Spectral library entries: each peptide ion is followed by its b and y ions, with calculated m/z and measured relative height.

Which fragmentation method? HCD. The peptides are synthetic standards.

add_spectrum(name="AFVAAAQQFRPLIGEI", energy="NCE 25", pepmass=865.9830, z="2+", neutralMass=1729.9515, mz_values=[132.102,219.113,261.145,318.181,389.218,431.250,460.255,531.293,545.793,594.320,600.840,636.359,641.387,650.862,659.351,671.878,707.404,735.914,756.930,787.410,797.488,800.436,934.478,944.556,1072.615,1090.579,1200.674,1271.711,1300.716,1342.748,1413.785,1470.822,1512.853], intensity_values=[5,49,4,61,45,15,53,43,20,5,2,2,80,22,18,4,23,6,7,24,51,12,21,58,44,100,50,54,23,33,44,5,3], label=["y1+","b2+","y2+","b3+","b4+","y4+","b5+","b6+","b10++","b11++","y10++","y11++","y6+","b12++","b7+","y12++","b13++","b14++","y14++","b8+","y7+","b15++","b9+","y8+","y9+","b10+","y10+","y11+","b12+","y12+","y13+","b14+","y14+"])

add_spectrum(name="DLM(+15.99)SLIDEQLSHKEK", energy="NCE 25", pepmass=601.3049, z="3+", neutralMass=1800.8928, mz_values=[147.113,229.118,376.154,463.186,499.767,557.280,576.270,613.822,628.341,670.364,713.880,787.398,1113.553], intensity_values=[1,22,16,3,4,9,3,32,3,15,100,99,1], label=["y1+","b2+","b3+","b4+","y8++","y9++","b5+","y10++","y5+","y11++","y12++","y13++","y9+"])

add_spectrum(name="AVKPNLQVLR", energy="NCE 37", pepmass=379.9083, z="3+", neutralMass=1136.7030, mz_values=[171.113,175.119,288.203,299.208,312.197,387.271,420.259,484.306,510.303,515.330,623.388,628.414,742.457,839.510], intensity_values=[13,100,53,3,1,99,7,5,21,63,5,26,37,88], label=["b2+","y1+","y2+","b3+","b6++","y3+","y7++","y8++","b5+","y4+","b6+","y5+","y6+","y7+"])

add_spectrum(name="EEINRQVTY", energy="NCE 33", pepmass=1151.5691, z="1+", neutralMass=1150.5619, mz_values=[259.092,283.129,642.321,666.357,770.379,869.448,893.484,970.495,1022.527], intensity_values=[28,7,100,18,18,9,100,45,57], label=["b2+","y2+","b5+","y5+","b6+","b7+","y7+","b8+","y8+"])

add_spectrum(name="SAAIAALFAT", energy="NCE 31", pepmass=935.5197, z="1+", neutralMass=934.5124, mz_values=[230.114,343.198,414.235,485.272,598.356,745.424], intensity_values=[23,18,39,100,20,10], label=["b3+","b4+","b5+","b6+","b7+","b8+"])

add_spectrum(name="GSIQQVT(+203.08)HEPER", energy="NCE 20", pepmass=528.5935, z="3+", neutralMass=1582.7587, mz_values=[258.145,386.203,401.214,514.262,530.257,535.759,599.789,663.818,720.360], intensity_values=[13,12,32,8,14,10,42,100,51], label=["b3+","b4+","y3+","b5+","y4+","y7++","y8++","y9++","y10++"])